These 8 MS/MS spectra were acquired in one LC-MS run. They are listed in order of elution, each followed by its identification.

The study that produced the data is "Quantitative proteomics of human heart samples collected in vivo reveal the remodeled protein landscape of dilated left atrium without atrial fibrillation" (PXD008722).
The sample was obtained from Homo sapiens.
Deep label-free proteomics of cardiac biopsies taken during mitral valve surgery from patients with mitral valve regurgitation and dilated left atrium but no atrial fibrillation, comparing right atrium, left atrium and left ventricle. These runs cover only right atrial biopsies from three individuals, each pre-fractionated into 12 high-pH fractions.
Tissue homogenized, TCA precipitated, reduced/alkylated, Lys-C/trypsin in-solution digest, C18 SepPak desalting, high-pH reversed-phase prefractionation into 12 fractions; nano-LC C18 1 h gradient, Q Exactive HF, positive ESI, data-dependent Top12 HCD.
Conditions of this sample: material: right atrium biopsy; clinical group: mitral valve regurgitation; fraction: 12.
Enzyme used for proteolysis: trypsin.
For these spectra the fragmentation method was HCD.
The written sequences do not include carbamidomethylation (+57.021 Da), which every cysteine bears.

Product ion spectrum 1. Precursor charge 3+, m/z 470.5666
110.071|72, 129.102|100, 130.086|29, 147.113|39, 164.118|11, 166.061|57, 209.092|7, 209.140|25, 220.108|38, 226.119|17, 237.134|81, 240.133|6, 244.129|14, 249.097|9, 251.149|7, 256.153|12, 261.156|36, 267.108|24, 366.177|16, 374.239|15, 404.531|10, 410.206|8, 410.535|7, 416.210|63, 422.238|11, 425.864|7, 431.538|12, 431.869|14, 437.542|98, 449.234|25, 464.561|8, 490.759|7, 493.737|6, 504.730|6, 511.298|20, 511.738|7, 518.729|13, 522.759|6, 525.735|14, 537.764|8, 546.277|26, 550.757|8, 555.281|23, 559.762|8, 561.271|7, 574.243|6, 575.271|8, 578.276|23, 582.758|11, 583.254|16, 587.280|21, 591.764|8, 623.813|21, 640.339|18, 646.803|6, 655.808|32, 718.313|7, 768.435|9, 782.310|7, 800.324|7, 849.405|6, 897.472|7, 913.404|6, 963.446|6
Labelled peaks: 147.113 (y1+ +K); 261.156 (y2+ +N); 374.239 (y3+ +L); 511.298 (y4+ +H); 256.153 (y4++); 640.339 (y5+ +E); 768.435 (y6+ +K); 897.472 (y7+ +E); 522.759 (y8++ +M(ox)); 587.280 (y9++ +E); 655.808 (y10++ +H); 437.542 (y10+++); 237.134 (b2+ +VH); 366.177 (b3+ +E); 518.729 (b8++); 575.271 (b9++ +L); 129.102 (y1-H2O+); 130.086 (y1-NH3+); 244.129 (y2-NH3+); 490.759 (y8-CH4SO++); 555.281 (y9-CH4SO++); 578.276 (y9-H2O++); 623.813 (y10-CH4SO++); 646.803 (y10-H2O++); 209.140 (a2+); 449.234 (p-CH4SO+++); 464.561 (p-H2O+++); 249.097 (internal HE-H2O); 251.149 (internal HL); 267.108 (internal HE); 110.071 (imm. H)
Sequence: VHEM(ox)EKEHLNK
Estimated probability: 0.99
Not ruled out: none
Calculated mass: 1408.6769 Da | Organism: Homo sapiens | Order not fixed by the main ion series: none

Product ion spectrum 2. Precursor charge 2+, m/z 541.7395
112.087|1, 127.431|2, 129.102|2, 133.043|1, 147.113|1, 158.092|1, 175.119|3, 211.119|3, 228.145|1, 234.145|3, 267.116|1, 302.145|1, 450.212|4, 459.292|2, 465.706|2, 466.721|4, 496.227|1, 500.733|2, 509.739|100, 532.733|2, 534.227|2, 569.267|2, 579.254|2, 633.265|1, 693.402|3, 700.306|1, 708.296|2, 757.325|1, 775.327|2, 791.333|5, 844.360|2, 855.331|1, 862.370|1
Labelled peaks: 175.119 (y1+ +R); 450.212 (y4+ +MGS); 579.254 (y5+ +E); 708.296 (y6+ +E); 855.331 (y7+ +M(ox)); 228.145 (b2+ +AR); 633.265 (b5+ +M(ox)EE); 158.092 (y1-NH3+); 302.145 (y3-NH3+); 791.333 (y7-CH4SO+); 211.119 (b2-NH3+); 569.267 (b5-CH4SO+); 700.306 (b6-CH4SO+); 757.325 (b7-CH4SO+); 844.360 (b8-CH4SO+); 509.739 (p-CH4SO++); 532.733 (p-H2O++); 112.087 (imm. R-NH3)
Sequence: ARM(ox)EEMGSR
Estimated probability: 0.90
Not ruled out: none
Calculated mass: 1081.4645 Da | Organism: Homo sapiens | Order not fixed by the main ion series: A1-R2, M6-S8

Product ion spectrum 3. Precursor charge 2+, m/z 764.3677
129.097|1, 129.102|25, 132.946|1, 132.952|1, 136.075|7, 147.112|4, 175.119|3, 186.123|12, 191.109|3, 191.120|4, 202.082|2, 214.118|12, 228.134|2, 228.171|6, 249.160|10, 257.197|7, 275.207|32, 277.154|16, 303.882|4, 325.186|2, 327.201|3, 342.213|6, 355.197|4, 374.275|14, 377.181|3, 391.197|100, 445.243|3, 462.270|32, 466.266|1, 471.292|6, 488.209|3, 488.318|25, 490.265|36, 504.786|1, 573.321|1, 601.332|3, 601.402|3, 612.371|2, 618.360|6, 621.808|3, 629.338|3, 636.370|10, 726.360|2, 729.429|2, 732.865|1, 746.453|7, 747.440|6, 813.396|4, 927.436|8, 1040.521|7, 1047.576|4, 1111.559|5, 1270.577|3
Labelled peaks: 175.119 (y1+ +R); 726.360 (y6+); 813.396 (y7+ +S); 927.436 (y8+ +N); 1040.521 (y9+ +L); 1111.559 (y10+ +A); 202.082 (b2+ +SN); 488.209 (b5+ +SQA)
Sequence: SNSQALNSSAQQHR
Estimated probability: 0.90
Not ruled out: none
Calculated mass: 1526.7186 Da | Organism: Homo sapiens | Order not fixed by the main ion series: S1-N2, S3-Q4, S9-H13

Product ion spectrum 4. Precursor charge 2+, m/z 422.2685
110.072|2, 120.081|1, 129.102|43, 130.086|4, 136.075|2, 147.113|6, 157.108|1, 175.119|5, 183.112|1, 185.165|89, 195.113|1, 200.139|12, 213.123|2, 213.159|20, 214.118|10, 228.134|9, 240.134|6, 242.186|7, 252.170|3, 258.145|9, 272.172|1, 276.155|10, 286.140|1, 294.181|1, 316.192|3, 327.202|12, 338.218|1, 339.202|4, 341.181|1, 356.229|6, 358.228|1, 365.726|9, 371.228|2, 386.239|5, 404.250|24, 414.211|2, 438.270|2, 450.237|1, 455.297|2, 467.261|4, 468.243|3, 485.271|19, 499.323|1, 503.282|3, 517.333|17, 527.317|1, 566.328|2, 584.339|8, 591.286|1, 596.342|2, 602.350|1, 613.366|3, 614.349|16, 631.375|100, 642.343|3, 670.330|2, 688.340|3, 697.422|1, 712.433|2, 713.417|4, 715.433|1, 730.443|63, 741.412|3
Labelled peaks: 147.113 (y1+ +K); 276.155 (y2+ +E); 404.250 (y3+ +K); 517.333 (y4+ +L); 631.375 (y5+ +N); 316.192 (y5++); 730.443 (y6+ +V); 365.726 (y6++); 213.159 (b2+ +IV); 327.202 (b3+ +N); 697.422 (b6+ +LKE); 129.102 (y1-H2O+); 130.086 (y1-NH3+); 258.145 (y2-H2O+); 386.239 (y3-H2O+); 499.323 (y4-H2O+); 613.366 (y5-H2O+); 614.349 (y5-NH3+); 712.433 (y6-H2O+); 713.417 (y6-NH3+); 185.165 (a2+); 200.139 (internal NL-CO); 214.118 (internal VN); 228.134 (internal NL); 242.186 (internal LK); 356.229 (internal NLK); 371.228 (internal LKE); 455.297 (internal VNLK); 485.271 (internal NLKE)
Sequence: IVNLKEK
Estimated probability: 0.99
Not ruled out: none
Calculated mass: 842.5226 Da | Organism: Homo sapiens | Order not fixed by the main ion series: none

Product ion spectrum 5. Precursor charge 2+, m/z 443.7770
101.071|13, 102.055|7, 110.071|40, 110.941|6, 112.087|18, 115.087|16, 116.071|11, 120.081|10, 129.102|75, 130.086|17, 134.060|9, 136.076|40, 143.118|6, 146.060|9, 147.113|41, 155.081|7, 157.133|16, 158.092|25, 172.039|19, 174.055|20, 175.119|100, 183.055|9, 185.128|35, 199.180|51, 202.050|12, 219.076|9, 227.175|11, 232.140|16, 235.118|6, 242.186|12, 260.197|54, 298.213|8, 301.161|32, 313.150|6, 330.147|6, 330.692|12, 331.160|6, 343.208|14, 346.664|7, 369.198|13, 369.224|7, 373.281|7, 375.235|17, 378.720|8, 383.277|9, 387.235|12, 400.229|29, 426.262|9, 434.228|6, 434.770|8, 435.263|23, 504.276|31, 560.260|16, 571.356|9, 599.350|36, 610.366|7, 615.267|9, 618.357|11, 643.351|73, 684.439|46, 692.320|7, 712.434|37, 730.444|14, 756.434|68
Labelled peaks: 175.119 (y1+ +R); 375.235 (y3+ +SI); 504.276 (y4+ +E); 330.692 (y5++ +R); 387.235 (y6++ +I); 227.175 (b2+ +II); 383.277 (b3+ +R); 599.350 (b5+ +ES); 712.434 (b6+ +I); 158.092 (y1-NH3+); 643.351 (y5-NH3+); 756.434 (y6-NH3+); 378.720 (y6-NH3++); 199.180 (a2+); 571.356 (a5+); 684.439 (a6+); 434.770 (p-H2O++); 435.263 (p-NH3++); 102.055 (imm. E); 112.087 (imm. R-NH3)
Sequence: IIRESIR
Estimated probability: 0.90
Not ruled out: none
Calculated mass: 885.5396 Da | Order not fixed by the main ion series: none

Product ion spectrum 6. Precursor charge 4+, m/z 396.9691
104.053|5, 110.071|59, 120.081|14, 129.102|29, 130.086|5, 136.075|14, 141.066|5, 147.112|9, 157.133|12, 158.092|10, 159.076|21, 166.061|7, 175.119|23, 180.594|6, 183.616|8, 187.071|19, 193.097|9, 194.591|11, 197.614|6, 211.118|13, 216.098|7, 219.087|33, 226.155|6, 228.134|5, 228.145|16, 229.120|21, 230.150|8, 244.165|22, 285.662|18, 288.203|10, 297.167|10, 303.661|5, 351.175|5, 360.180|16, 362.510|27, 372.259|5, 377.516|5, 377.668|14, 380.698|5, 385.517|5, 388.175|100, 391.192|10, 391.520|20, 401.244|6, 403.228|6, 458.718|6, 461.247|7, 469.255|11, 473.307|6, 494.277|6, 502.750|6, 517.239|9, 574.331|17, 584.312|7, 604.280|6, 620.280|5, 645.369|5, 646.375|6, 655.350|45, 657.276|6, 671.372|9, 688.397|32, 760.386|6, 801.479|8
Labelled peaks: 147.112 (y1+ +K); 244.165 (y2+ +P); 372.259 (y3+ +K); 473.307 (y4+ +T); 688.397 (y6+ +NT); 801.479 (y7+ +L); 401.244 (y7++); 494.277 (y9++ +DA); 228.145 (b2+ +AR); 388.175 (b3+ +C); 194.591 (b3++); 129.102 (y1-H2O+); 130.086 (y1-NH3+); 226.155 (y2-H2O+); 671.372 (y6-NH3+); 211.118 (b2-NH3+); 360.180 (a3+)
Sequence: ARCPLDALNTTKPK
Estimated probability: 0.99
Not ruled out: none
Calculated mass: 1583.8454 Da | Organism: Homo sapiens | Order not fixed by the main ion series: A1-R2, P4-L5, D6-A7, N9-T10

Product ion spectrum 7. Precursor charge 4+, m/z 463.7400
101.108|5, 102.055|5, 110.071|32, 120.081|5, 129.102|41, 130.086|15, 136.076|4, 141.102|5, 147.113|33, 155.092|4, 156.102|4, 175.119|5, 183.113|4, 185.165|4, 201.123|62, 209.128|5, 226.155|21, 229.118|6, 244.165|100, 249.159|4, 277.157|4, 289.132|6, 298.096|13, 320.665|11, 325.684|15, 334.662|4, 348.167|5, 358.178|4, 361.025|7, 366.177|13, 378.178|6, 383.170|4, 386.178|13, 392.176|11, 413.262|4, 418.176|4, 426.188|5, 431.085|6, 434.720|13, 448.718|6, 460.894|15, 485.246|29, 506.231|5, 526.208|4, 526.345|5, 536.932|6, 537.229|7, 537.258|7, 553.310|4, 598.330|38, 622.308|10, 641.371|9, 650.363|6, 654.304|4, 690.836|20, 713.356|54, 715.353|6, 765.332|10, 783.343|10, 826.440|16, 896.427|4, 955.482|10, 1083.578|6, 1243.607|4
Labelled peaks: 147.113 (y1+ +K); 244.165 (y2+ +P); 229.118 (b2+ +DI); 366.177 (b3+ +H); 526.208 (b4+ +C); 654.304 (b5+ +K); 783.343 (b6+ +E); 392.176 (b6++); 896.427 (b7+ +I); 448.718 (b7++); 506.231 (b8++ +D); 536.932 (b13+++); 129.102 (y1-H2O+); 130.086 (y1-NH3+); 226.155 (y2-H2O+); 348.167 (b3-H2O+); 765.332 (b6-H2O+); 383.170 (b6-H2O++); 201.123 (a2+); 289.132 (internal CK); 298.096 (internal HC); 386.178 (internal NRD); 418.176 (internal CKE); 426.188 (internal HCK); 485.246 (internal VNRD); 101.108 (imm. K); 102.055 (imm. E); 110.071 (imm. H)
Sequence: DIHCKEIDLVNRDPK
Estimated probability: 0.99
Not ruled out: none
Calculated mass: 1850.9309 Da | Organism: Homo sapiens | Order not fixed by the main ion series: D1-I2, L9-D13

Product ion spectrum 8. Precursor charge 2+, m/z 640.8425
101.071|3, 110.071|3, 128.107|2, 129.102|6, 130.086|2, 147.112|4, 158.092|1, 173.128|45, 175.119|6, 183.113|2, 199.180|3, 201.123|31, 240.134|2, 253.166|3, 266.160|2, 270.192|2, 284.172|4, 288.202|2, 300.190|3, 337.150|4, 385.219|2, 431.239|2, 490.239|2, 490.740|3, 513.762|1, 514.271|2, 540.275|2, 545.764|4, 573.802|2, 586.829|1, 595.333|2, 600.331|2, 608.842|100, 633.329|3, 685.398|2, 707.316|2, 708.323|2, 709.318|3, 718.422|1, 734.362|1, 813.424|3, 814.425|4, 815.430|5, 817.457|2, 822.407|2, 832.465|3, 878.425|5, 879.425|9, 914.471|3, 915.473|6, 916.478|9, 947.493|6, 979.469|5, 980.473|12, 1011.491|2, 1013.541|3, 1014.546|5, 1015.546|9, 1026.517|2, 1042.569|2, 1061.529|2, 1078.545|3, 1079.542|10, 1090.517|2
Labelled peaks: 175.119 (y1+ +R); 1011.491 (y9+); 270.192 (b2+ +LR); 385.219 (b3+ +D); 633.329 (b5+ +FT); 817.457 (b7+ +LA); 158.092 (y1-NH3+); 685.398 (y7-CH4SO+); 832.465 (y8-CH4SO+); 947.493 (y9-CH4SO+); 253.166 (b2-NH3+); 1042.569 (b10-CH4SO+); 608.842 (p-CH4SO++)
Sequence: LRDFTLAM(ox)AAR
Estimated probability: 0.90
Not ruled out: none
Calculated mass: 1279.6707 Da | Organism: Homo sapiens | Order not fixed by the main ion series: L1-R2, F4-T5, L6-A7, M8-A10